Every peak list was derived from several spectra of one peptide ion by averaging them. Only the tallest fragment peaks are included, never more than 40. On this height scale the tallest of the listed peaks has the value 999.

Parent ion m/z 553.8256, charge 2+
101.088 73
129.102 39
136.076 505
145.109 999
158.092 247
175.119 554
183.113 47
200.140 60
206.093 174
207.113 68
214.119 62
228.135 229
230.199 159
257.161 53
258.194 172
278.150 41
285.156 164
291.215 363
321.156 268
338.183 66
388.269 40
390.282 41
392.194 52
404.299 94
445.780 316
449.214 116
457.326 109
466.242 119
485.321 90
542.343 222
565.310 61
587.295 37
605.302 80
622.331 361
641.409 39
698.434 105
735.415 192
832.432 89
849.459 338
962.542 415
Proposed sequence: [+144.1021]-LNLGVGAYR (prob. 0.80) or [+144.1021]-INLGVGAYR (prob. 0.15)
Peak annotations under the best match: 136.08 is imm. Y; 145.11 is intact tag; 158.09 is y1-NH3; 175.12 is y1; 200.14 is int NL-CO; 214.12 is int GVG; 228.14 is int NL; 230.20 is a1; 258.19 is b1; 285.16 is int NLG; 321.16 is y2-NH3; 338.18 is y2; 392.19 is y3-NH3; 449.21 is y4-NH3; 457.33 is a3; 466.24 is y4; 485.32 is b3; 542.34 is b4; 565.31 is y5; 605.30 is y6-NH3; 622.33 is y6; 641.41 is b5; 698.43 is b6; 735.42 is y7; 832.43 is y8-NH3; 849.46 is y8

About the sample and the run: The sample derives from Arabidopsis thaliana. Fragmentation type: HCD.